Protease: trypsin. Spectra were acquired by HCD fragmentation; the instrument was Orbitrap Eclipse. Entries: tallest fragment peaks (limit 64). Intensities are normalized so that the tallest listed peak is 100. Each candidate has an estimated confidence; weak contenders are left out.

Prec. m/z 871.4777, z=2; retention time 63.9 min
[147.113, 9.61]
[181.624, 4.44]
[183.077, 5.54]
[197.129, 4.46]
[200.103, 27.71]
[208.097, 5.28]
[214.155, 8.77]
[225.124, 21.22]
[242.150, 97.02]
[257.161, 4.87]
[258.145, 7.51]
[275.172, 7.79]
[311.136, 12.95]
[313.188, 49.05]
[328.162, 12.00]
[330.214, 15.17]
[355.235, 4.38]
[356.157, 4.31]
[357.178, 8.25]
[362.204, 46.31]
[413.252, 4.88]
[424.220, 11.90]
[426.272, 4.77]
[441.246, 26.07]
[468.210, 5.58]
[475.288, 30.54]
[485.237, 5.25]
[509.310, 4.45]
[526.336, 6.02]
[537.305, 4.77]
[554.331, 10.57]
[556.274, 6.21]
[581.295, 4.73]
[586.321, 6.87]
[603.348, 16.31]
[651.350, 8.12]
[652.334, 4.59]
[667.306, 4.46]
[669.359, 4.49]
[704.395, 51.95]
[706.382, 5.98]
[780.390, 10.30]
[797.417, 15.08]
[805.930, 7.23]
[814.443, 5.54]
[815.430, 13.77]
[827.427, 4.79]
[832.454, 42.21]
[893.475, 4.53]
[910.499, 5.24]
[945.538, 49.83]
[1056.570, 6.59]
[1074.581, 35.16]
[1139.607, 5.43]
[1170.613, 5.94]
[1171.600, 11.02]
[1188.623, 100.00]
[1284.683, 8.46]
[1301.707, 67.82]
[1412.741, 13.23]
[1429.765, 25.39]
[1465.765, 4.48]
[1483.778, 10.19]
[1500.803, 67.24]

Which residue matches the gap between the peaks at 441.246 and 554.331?
The spacing comes out at 113.085. That corresponds to leucine or isoleucine (L/I), residue mass 113.084.

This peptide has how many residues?
Peptide length = 15 residues.

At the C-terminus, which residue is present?
K (lysine).

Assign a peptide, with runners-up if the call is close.
LQAQLNELQTQLSQK
Confidence: 99%

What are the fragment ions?
1188.623 [y10]; 242.150 [b2]; 1301.707 [y11]; 1500.803 [y13]; 704.395 [y6]; 945.538 [y8]; 313.188 [b3]; 362.204 [y3]; 832.454 [y7]; 1074.581 [y9]; 475.288 [y4]; 200.103 [QA internal]; 441.246 [b4]; 1429.765 [y12]; 225.124 [b2-NH3]; 603.348 [y5]; 797.417 [b7]; 815.430 [y7-NH3]; 1412.741 [y12-NH3]; 328.162 [QAQ internal]; 424.220 [b4-NH3]; 1171.600 [y10-NH3]; 554.331 [b5]; 780.390 [b7-NH3]; 1483.778 [y13-NH3]; 147.113 [y1]; 214.155 [a2]; 1284.683 [y11-NH3]; 357.178 [LNE internal]; 275.172 [y2]; 258.145 [y2-NH3]; 805.930 [y14-H2O++]; 586.321 [y5-NH3]; 1056.570 [y9-H2O]; 526.336 [a5]; 706.382 [y12-H2O++]; 1170.613 [y10-H2O]; 814.443 [y7-H2O]; 1139.607 [b10]; 485.237 [QLNE internal]; 910.499 [b8]; 413.252 [a4]; 257.161 [y2-H2O]; 537.305 [b5-NH3]; 893.475 [b8-NH3]

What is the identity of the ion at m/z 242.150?
The peak at m/z 242.150 comes from b2, that is, the first 2 residues (LQ), charge 1+.

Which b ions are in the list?
b2, b3, b4, b5, b7, b8 and b10.

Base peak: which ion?
m/z 1188.623 is due to y10, that is, the last 10 residues (NELQTQLSQK), charge 1+.

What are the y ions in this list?
y1, y2, y3, y4, y5, y6, y7, y8, y9, y10, y11, y12 and y13.